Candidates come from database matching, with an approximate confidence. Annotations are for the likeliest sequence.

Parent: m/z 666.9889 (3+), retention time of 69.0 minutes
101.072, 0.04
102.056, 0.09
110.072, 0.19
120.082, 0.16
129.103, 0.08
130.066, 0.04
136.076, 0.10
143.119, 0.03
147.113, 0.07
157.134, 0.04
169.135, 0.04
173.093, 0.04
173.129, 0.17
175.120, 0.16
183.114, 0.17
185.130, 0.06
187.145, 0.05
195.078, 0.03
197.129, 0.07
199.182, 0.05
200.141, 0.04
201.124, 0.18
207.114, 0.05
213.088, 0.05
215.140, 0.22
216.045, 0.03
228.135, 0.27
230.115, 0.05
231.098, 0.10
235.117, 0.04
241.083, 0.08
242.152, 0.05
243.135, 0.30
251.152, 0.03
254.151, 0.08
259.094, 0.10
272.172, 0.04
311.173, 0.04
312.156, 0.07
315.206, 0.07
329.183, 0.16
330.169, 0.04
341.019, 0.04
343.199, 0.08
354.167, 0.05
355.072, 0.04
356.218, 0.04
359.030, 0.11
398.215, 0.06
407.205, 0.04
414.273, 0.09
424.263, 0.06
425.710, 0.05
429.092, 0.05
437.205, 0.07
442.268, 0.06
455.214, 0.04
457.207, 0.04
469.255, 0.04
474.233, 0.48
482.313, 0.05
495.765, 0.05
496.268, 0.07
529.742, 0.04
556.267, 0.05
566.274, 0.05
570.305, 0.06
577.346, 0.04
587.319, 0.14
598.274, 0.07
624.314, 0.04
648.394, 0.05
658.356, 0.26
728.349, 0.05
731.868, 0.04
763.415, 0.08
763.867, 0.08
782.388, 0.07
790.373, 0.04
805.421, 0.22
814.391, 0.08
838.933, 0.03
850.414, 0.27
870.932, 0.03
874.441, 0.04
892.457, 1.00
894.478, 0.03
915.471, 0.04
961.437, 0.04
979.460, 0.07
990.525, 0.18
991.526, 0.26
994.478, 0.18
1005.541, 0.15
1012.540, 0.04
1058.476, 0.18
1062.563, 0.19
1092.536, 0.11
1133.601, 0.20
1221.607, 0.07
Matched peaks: 175.120 [y1], 556.267 [y4], 1058.476 [y8], 529.742 [y8^2+], 598.274 [y9^2+], 728.349 [y11^2+], 763.867 [y12^2+], 814.391 [y13^2+], 870.932 [y14^2+], 259.094 [b2], 994.478 [y8-CH4SO], 566.274 [y9-CH4SO^2+], 731.868 [y12-CH4SO^2+], 782.388 [y13-CH4SO^2+], 838.933 [y14-CH4SO^2+], 241.083 [b2-H2O], 354.167 [b3-H2O], 455.214 [b4-H2O], 102.056 [a1], 231.098 [a2], 110.072 [imm H], 120.082 [imm F]
Best match: EELTAFLHPEEFPHM(ox)R
Certainty: 0.99
Competing matches: -
Modifications: oxidation on M15; Elemental formula: C90H131N23O27S; Theoretical neutral mass: 1997.9305 Da; Bonds covered: 8 of 15; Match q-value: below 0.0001; Source protein: Reticulocalbin-3 (RCN3, Q96D15); Taxon: Homo sapiens; Observed mass: 1997.945 Da; Order not shown by the fragments: F6-L7, P9-F12, P13-M15
Probable second peptide in the scan: VTAGISFAIPSDR, 2+, precursor 667.36. Ions: 201.124 [b2], 329.183 [b4], 442.268 [b5], 474.233 [y4], 587.319 [y5], 658.356 [y6], 805.421 [y7], 892.457 [y8], 1005.541 [y9], 1062.563 [y10], 1133.601 [y11]

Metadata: Sample source (organism): Homo sapiens. Recorded for this sample: strain: U-2 OS; material: cells. The protein sample was treated with trypsin for digestion. The instrument in this experiment was Q Exactive HF; ions were fragmented by HCD.